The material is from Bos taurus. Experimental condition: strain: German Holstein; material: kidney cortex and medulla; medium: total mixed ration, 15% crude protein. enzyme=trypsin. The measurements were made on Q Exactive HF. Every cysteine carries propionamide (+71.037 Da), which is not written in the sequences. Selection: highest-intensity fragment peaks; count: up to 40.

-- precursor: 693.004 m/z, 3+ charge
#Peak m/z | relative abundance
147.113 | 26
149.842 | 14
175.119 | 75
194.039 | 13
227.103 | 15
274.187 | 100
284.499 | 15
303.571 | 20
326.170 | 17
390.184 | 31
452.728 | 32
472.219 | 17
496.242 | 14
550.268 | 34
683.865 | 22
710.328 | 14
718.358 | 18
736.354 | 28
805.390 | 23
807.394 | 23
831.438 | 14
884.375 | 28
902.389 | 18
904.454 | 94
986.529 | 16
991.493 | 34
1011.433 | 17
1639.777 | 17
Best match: PEVVDTCSLASPASVCQTK (prob. 99%)
Matched intensity: 50%; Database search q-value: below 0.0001; Protein: Leukotriene A-4 hydrolase (LTA4H, Q3SZH7); Neutral mass: 2075.990 Da
Matched peaks: y1 147.113; b2 227.103; b3 326.170; y8²⁺ 452.728; y9²⁺ 496.242; y4 550.268; y13-NH3²⁺ 710.328; y6-H2O 718.358; y6 736.354; y7 807.394; b8-H2O 884.375; b8 902.389; y8 904.454; y9 991.493